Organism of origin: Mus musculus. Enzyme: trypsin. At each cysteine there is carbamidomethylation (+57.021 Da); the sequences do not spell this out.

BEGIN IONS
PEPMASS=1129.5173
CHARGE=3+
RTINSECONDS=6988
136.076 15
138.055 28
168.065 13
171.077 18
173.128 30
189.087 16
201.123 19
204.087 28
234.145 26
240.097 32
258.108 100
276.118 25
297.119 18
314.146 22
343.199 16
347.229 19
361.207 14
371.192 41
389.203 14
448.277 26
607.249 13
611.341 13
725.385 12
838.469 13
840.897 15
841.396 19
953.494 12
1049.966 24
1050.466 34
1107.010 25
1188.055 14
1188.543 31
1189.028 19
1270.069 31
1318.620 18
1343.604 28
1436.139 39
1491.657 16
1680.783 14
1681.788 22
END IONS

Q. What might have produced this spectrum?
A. STSIQGQFYYISDDTPHQSYDDLNYTLSK (high, 99%)

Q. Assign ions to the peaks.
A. b3-H2O+ (258.108); b4-H2O+ (371.192); y18++ isotope (1050.466); internal-SI-CO (173.128); y2+ (234.145); y4+ (448.277); b3+ (276.118); y18++ (1049.966); y14+ isotope (1681.788); internal-QGQ (314.146); y14++ isotope (841.396); internal-SI (201.123); y3+ (347.229); b2-H2O+ (171.077); y11+ (1318.620); b2+ (189.087); imm. Y (136.076); y14++ (840.897); a4+ (361.207); b4+ (389.203); y14+ (1680.783); y5+ (611.341); y7+ (838.469); y6+ (725.385); y8+ (953.494)